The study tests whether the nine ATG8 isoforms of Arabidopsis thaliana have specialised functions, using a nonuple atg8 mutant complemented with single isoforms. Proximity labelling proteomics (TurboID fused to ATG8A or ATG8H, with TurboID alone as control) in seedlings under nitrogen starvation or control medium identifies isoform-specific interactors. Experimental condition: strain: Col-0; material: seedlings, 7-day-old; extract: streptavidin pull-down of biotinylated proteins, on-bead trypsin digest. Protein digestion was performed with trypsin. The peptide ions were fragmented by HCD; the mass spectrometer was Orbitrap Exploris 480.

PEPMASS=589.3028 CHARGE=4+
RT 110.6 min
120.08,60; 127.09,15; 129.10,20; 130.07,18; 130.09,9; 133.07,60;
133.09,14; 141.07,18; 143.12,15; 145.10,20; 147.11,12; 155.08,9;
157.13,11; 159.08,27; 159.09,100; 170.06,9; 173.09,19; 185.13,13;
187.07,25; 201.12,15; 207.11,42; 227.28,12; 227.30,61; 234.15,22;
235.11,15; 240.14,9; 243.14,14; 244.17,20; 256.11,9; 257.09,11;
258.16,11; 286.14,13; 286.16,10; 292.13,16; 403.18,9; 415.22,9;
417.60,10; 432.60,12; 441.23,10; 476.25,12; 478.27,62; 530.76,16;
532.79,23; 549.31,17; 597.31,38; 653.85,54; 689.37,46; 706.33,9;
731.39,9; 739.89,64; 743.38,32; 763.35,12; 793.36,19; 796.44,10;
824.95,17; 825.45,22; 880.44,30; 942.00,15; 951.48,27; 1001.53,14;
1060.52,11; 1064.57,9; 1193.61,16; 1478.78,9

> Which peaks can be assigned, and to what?
147.11 = y1, 234.15 = y2, 478.27 = y4, 549.31 = y5, 743.38 = y7, 880.44 = y8, 951.48 = y9, 476.25 = y9²⁺, 1064.57 = y10, 532.79 = y10²⁺, 1193.61 = y11, 597.31 = y11²⁺, 653.85 = y12²⁺, 689.37 = y13²⁺, 1478.78 = y14, 739.89 = y14²⁺, 796.44 = y15²⁺, 824.95 = y16²⁺, 942.00 = y18²⁺, 187.07 = b2, 286.14 = b3, 706.33 = b6, 763.35 = b7, 129.10 = y1-H2O, 130.09 = y1-NH3, 159.08 = a2, 145.10 = TA-CO internal, 155.08 = TA-H2O internal, 157.13 = AL-CO internal, 173.09 = TA internal, 185.13 = AL internal, 207.11 = SF-CO internal, 235.11 = SF internal, 243.14 = LE internal, 258.16 = VW-CO internal, 286.16 = VW internal, 292.13 = SFG internal, 403.18 = AHGH internal, 415.22 = TALE internal, 120.08 = immonium F, 159.09 = immonium W, 825.45 = y16²⁺ 13C

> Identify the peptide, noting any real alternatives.
ADVWSFGITALELAHGHAPFSK
Match probability: 99%

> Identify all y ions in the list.
y1, y2, y4, y5, y7, y8, y9, y10, y11, y12, y13, y14, y15, y16 and y18.